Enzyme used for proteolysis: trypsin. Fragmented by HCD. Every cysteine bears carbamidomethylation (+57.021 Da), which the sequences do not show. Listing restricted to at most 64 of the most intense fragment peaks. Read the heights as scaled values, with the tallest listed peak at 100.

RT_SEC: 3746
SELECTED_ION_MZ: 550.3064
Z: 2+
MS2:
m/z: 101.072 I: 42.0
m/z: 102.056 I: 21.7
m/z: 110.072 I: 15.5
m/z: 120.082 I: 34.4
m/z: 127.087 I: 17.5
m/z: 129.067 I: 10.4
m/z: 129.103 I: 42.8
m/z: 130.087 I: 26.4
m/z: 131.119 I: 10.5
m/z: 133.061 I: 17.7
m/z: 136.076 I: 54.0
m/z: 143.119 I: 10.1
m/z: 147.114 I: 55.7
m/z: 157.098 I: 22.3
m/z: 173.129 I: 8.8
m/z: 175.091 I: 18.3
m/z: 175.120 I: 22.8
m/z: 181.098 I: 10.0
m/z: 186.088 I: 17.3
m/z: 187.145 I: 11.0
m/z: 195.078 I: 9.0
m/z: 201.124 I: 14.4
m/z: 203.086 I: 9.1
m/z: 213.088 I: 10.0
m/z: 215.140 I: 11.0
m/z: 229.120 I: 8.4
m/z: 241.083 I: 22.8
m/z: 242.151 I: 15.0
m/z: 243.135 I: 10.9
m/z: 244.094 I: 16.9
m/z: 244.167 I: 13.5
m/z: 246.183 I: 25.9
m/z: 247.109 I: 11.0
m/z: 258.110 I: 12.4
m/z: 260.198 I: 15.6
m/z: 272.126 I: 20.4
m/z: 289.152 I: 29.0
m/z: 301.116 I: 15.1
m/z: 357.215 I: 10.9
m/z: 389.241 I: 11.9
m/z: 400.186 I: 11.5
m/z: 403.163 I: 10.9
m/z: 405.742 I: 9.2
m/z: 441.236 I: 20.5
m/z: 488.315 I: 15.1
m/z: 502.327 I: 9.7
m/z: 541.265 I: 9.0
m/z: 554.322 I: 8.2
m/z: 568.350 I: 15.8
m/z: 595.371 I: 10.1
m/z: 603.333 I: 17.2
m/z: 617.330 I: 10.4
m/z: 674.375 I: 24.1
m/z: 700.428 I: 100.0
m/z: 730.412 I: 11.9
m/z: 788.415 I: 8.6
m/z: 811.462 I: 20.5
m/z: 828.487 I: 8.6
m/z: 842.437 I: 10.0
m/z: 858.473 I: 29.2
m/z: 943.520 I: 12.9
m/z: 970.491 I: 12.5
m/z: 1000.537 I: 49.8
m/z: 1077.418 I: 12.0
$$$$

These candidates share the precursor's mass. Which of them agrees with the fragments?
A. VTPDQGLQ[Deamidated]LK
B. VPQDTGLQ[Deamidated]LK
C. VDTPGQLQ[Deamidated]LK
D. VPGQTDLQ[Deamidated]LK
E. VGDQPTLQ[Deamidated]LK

VGDQPTLQ[Deamidated]LK, candidate E. Count the b and y ions that match: 7 for A, 6 for B, 5 for C, 5 for D and 11 for E.

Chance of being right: 99%
Identified fragments:
Q immonium 101.072
a2 129.103
y1-NH3 130.087
y1 147.114
b2 157.098
y2 260.198
b3 272.126
internal GDQ 301.116
y3 389.241
b4 400.186
y7-H2O++ 405.742
internal PTLQ[Deamidated] 441.236
y4 502.327
internal PTLQ[Deamidated]L 554.322
y6 700.428
y7-NH3 811.462
y7 828.487
y8 943.520
y9 1000.537